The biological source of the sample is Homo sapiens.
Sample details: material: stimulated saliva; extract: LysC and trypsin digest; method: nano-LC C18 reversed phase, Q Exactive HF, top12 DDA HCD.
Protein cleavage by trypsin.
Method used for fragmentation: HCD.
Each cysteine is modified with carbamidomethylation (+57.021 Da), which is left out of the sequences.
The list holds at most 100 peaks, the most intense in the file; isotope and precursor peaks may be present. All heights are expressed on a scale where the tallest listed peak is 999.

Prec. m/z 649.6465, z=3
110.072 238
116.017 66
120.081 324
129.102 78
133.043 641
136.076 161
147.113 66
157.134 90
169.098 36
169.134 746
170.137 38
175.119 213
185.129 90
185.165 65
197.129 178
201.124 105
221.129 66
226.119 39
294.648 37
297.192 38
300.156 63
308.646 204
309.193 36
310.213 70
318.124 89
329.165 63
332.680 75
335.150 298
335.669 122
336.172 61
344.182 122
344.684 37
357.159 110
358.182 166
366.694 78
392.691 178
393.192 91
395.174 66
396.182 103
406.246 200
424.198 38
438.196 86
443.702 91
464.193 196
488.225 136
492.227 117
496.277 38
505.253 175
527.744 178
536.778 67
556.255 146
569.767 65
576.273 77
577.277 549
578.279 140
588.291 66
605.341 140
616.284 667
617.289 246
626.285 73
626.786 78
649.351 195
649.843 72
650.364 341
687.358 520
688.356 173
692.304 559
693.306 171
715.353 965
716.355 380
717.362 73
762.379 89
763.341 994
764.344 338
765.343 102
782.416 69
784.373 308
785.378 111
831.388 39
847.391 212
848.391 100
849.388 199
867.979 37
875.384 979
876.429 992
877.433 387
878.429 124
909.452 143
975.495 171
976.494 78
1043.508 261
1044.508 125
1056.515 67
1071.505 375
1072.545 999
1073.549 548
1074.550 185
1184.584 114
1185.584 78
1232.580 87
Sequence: (-17.03)-QRGYQVCPVLADIECR
Assignment confidence: 99%
Lower-ranked matches: none
Precursor mass error: +2.0 ppm; Explained intensity: 77%; Protein: Mucin-5B (MUC5B, Q9HC84); Organism: Homo sapiens; Neutral mass: 1945.918 Da; Residues the ladder does not order: Q1-Y4
Fragment ions: imm C(cam) = 133.043 | imm Y = 136.076 | int. LA-CO = 157.134 | int. PV-CO = 169.134 | int. PV-CO isotope = 170.137 | y1 = 175.119 | int. LA = 185.129 | int. PV = 197.129 | int. LAD = 300.156 | b5++ = 308.646 | int. PVL = 310.213 | y2-NH3 = 318.124 | y2 = 335.150 | int. VCP = 357.159 | b6++ = 358.182 | b7++ = 438.196 | y3 = 464.193 | b4 = 488.225 | int. PVLAD = 496.277 | int. RGYQ = 505.253 | b9-NH3++ = 527.744 | y9++ = 536.778 | y4 = 577.277 | y4 isotope = 578.279 | a5 = 588.291 | b5 = 616.284 | b5 isotope = 617.289 | a6 = 687.358 | a6 isotope = 688.356 | y5 = 692.304 | y5 isotope = 693.306 | b6 = 715.353 | b6 isotope = 716.355 | b6 2nd isotope = 717.362 | y6 = 763.341 | y6 isotope = 764.344 | y6 2nd isotope = 765.343 | y14-H2O++ = 831.388 | a7 = 847.391 | a7 isotope = 848.391 | b7 = 875.384 | y7 = 876.429 | y7 isotope = 877.433 | y7 2nd isotope = 878.429 | y15-H2O++ = 909.452 | y8 = 975.495 | y8 isotope = 976.494 | a9 = 1043.508 | a9 isotope = 1044.508 | b9 = 1071.505 | y9 = 1072.545 | y9 isotope = 1073.549 | y9 2nd isotope = 1074.550 | b10 = 1184.584 | b10 isotope = 1185.584 | y10 = 1232.580